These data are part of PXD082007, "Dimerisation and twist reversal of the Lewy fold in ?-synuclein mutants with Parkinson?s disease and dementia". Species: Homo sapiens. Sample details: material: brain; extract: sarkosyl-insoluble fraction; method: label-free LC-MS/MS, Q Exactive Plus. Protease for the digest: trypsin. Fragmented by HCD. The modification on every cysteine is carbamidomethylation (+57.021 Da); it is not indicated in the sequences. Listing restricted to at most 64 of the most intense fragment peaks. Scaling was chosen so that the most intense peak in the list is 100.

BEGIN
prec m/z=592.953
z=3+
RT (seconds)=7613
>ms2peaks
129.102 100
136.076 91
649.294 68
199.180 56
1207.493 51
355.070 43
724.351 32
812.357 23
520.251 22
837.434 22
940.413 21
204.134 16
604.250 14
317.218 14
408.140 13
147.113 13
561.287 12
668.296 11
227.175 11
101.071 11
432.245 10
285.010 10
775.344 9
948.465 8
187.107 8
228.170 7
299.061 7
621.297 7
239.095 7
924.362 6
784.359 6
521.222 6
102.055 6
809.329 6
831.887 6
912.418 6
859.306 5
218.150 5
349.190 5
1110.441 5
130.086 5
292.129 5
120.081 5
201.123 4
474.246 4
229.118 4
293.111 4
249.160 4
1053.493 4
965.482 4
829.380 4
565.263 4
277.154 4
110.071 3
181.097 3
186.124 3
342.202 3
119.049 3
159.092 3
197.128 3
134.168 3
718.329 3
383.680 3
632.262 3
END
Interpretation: RFTDEYQLYEDIGK
Reliability: very high
Mods: none; Cleavages seen: 10 of 13; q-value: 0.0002; From protein: Calcium/calmodulin-dependent protein kinase type II subunit beta (CAMK2B, Q13554); Protein's organism: Homo sapiens; Neutral mass: 1775.837 Da; Peptide ends: one end was not made by the enzyme
Explained peaks: 129.102 -> y1-H2O, 136.076 -> immonium Y, 649.294 -> b5, 724.351 -> y6, 812.357 -> b6, 520.251 -> b4, 837.434 -> y7, 940.413 -> b7, 204.134 -> y2, 317.218 -> y3, 408.140 -> DEY internal, 147.113 -> y1, 561.287 -> y5, 101.071 -> immonium Q, 432.245 -> y4, 948.465 -> y8-NH3, 187.107 -> y2-NH3, 621.297 -> a5, 784.359 -> a6, 521.222 -> LYED internal, 102.055 -> immonium E, 912.418 -> a7, 130.086 -> y1-NH3, 292.129 -> YQ internal, 120.081 -> immonium F, 201.123 -> DI-CO internal, 474.246 -> y8-H2O²⁺, 229.118 -> DI internal, 293.111 -> EY internal, 249.160 -> LY-CO internal, 1053.493 -> b8, 277.154 -> LY internal, 186.124 -> y2-H2O, 632.262 -> b5-NH3